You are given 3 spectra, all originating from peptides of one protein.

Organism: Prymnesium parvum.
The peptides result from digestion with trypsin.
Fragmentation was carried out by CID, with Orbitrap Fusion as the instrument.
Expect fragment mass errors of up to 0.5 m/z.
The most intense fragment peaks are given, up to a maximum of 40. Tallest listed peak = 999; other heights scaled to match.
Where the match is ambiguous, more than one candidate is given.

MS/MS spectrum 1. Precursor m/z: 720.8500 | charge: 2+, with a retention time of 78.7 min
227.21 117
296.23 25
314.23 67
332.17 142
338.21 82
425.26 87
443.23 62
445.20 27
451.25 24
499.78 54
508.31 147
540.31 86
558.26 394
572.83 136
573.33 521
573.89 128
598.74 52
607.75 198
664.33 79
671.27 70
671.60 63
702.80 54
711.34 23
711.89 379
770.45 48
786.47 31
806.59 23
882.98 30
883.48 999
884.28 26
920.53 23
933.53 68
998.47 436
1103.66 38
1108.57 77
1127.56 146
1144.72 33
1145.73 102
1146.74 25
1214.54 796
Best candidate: LLSEDPDYGLYR - very high, 99%
Peak annotations: 227.21 b2 | 296.23 b3-H2O | 314.23 b3 | 338.21 y2 | 425.26 b4-H2O | 443.23 b4 | 451.25 y3 | 499.78 y8^2+ | 508.31 y4 | 540.31 b5-H2O | 558.26 b5 | 598.74 y10-H2O^2+ | 607.75 y10^2+ | 664.33 y11^2+ | 671.27 y5 | 711.89 prec-H2O^2+ | 770.45 b7 | 786.47 y6 | 883.48 y7 | 884.28 y7 iso1 | 933.53 b8 | 998.47 y8 | 1103.66 b10 | 1127.56 y9 | 1214.54 y10

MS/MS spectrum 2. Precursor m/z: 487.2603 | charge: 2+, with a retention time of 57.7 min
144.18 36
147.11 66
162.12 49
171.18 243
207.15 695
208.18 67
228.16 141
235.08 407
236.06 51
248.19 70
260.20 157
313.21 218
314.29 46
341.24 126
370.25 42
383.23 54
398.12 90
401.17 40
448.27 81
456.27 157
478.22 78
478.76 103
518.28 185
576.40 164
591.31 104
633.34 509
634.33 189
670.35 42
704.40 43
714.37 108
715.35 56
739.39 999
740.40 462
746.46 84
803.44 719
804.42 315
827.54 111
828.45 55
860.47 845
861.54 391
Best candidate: IGGLDEELK - very high, 99%
Peak annotations: 147.11 y1 | 171.18 b2 | 228.16 b3 | 260.20 y2 | 313.21 a4 | 341.24 b4 | 456.27 b5 | 478.22 prec-H2O^2+ | 518.28 y4 | 633.34 y5 | 634.33 y5 iso1 | 714.37 b7 | 715.35 b7 iso1 | 746.46 y6 | 803.44 y7 | 804.42 y7 iso1 | 827.54 b8 | 828.45 b8 iso1 | 860.47 y8 | 861.54 y8 iso1

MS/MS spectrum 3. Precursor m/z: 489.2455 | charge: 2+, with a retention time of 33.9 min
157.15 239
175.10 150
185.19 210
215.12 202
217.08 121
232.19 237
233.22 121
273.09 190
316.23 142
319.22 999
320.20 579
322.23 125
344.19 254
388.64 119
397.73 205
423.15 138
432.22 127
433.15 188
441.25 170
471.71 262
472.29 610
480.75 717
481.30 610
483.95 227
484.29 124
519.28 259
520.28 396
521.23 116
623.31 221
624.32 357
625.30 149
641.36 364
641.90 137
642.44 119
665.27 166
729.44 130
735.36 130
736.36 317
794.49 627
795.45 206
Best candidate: ELSESISGR - very high, 99%
Peak annotations: 157.15 y1-H2O | 175.10 y1 | 215.12 a2 or y2-NH3 | 232.19 y2 | 319.22 y3 | 432.22 y4 | 441.25 b4-H2O | 519.28 y5 | 641.36 b6-H2O | 735.36 y7

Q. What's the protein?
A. V-type proton ATPase subunit C (AB1Y20_008614, A0AB34ITP9).

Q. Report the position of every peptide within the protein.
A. ELSESISGR (114-122), IGGLDEELK (123-131), LLSEDPDYGLYR (208-219).

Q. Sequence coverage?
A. 8% of the sequence (30 out of 378 residues).